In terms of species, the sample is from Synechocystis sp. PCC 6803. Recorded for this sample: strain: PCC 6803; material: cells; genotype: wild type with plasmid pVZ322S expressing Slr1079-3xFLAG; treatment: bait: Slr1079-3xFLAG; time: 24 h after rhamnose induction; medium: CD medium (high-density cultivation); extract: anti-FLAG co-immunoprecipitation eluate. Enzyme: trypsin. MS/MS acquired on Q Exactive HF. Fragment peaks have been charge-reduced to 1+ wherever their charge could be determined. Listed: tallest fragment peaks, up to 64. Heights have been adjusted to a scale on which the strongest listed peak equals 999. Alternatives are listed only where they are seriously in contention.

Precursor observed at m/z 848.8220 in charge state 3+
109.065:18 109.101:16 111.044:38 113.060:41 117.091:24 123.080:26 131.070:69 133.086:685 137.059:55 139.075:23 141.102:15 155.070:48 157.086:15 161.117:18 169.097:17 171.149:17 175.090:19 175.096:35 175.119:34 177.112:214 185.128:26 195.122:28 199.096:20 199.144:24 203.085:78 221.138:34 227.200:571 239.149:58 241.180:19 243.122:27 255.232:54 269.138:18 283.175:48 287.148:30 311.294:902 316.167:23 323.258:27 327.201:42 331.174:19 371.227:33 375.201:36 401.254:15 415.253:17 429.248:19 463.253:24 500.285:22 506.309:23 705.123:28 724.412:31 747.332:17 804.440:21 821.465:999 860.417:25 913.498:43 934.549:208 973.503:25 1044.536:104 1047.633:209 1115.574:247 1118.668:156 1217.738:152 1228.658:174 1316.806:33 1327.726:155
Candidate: MALSDTQILAALVVALLPAFLAFR (99%)
PTMs: none
Molecular formula: C120H198N28O30S
Calculated mass: 2543.4549 Da
Precursor error: -4.2 ppm
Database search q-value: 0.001
From protein: Photosystem I reaction center subunit XII (psaM, P72986)
Position in protein: 1-24
Taxon: Synechocystis sp.
What each peak is: y(1) (175.119), y(4) (506.309), y(6) (724.412), y(7) (821.465), y(8) (934.549), y(9) (1047.633), y(10) (1118.668), y(11) (1217.738), y(12) (1316.806), b(2) (203.085), b(3) (316.167), b(7) (747.332), b(8) (860.417), b(9) (973.503), b(10) (1044.536), b(11) (1115.574), b(12) (1228.658), b(13) (1327.726), y(7)-NH3 (804.440), a(2) (175.090), PA-CO internal (141.102), PA internal (169.097), VV-CO internal (171.149), AL internal (185.128), VV internal (199.144), LPAF internal (429.248), PAFLA internal (500.285)